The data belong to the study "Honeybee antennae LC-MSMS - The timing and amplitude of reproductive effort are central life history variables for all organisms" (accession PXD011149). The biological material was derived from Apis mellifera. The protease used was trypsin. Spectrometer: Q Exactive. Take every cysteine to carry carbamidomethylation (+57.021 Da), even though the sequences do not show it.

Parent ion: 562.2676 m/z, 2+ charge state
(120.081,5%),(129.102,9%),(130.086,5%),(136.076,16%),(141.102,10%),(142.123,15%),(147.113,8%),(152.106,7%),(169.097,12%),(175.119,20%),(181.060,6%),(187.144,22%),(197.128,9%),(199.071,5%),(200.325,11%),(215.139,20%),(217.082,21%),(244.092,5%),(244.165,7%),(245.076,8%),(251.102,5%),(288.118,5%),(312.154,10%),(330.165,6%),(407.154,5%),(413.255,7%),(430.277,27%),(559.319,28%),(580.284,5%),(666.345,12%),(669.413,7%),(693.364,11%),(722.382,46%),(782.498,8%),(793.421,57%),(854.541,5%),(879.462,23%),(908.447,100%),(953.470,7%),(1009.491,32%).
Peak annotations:
129.102,y1-H2O
130.086,y1-NH3
136.076,Y immonium
147.113,y1
217.082,a2
245.076,b2
666.345,y5
879.462,y7
ID: DENVNEYLK [0.90]
Mods: none; Calculated monoisotopic mass: 1122.5193 Da; Precursor error: +1.2 ppm; Explained intensity: 16%; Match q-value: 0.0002